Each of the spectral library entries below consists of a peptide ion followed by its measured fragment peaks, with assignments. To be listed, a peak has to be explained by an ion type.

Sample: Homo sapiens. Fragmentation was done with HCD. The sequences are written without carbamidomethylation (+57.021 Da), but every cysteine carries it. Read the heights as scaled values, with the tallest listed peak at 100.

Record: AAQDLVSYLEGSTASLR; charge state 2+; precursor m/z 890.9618
136.077 15 imm(Y)
175.121 19 y_1
201.125 17 int SL
213.162 13 int LV
229.120 27 int DL
244.095 27 int QD
300.159 17 int LEG
315.133 21 int AQD
328.190 17 int DLV
357.181 13 int QDL
375.236 21 y_3
386.170 23 b_4
446.276 12 y_4
471.262 13 a_5
499.256 16 b_5
547.327 13 y_5
634.359 15 y_6
691.380 79 y_7
820.423 47 y_8
933.511 64 y_9
1096.571 33 y_10
1183.607 100 y_11
1282.676 38 y_12
ID confidence: 99%

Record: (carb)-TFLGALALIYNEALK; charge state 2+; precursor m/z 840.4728
120.081 48 imm(F)
147.113 10 y_1
185.129 6 int AL
242.150 10 int LGA
244.093 10 int NE
260.197 12 y_2
274.119 100 b_2-H2O
278.114 9 int YN
292.130 22 b_2
298.213 13 int LAL
313.187 11 int GALA
315.130 14 int NEA
318.181 9 int FLG
331.234 12 y_3
377.219 10 a_3
405.214 49 b_3
407.156 11 int YNE
460.278 8 y_4
462.235 85 b_4
478.195 13 int YNEA
520.238 8 int IYNE
533.272 59 b_5
574.320 20 y_5
646.357 19 b_6
717.393 13 b_7
737.383 33 y_6
850.470 20 y_7
963.555 16 y_8
1034.589 23 y_9
1147.671 10 y_10
1275.734 15 y_12
ID confidence: 99%

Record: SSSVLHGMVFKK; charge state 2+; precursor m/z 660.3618
110.072 24 imm(H)
120.081 24 imm(F)
129.103 100 y_1-H2O
130.087 31 y_1-NH3
147.113 31 y_1
175.072 11 b_2
195.089 10 int HG
244.094 52 b_3-H2O
275.209 20 y_2
276.172 40 int FK
288.140 15 int GMV
326.130 17 int HGM
343.163 41 b_4-H2O
361.173 15 b_4
422.279 21 y_3
423.738 18 y_7^2+
425.199 27 int HGMV
480.280 11 y_8^2+
521.344 12 y_4
593.304 14 b_6-H2O
611.316 21 b_6
668.335 17 b_7
709.410 60 y_6
799.377 27 b_8
846.470 71 y_7
898.452 42 b_9
959.557 33 y_8
1045.523 24 b_10
ID confidence: 99%

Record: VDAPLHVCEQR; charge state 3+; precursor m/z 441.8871
141.102 9 int AP-CO
169.097 33 int AP
175.119 25 y_1
187.107 28 a_2
215.102 43 b_2
284.124 15 int DAP
303.177 33 y_2
348.202 12 int PLH
414.692 92 y_6^2+
419.238 8 int APLH
471.234 15 y_7^2+
519.761 98 y_8^2+
555.279 72 y_9^2+
592.251 61 y_4
603.784 10 y_10-H2O^2+
604.286 14 y_10-NH3^2+
612.794 49 y_10^2+
691.319 100 y_5
828.377 83 y_6
941.460 36 y_7
1038.512 15 y_8
ID confidence: 99%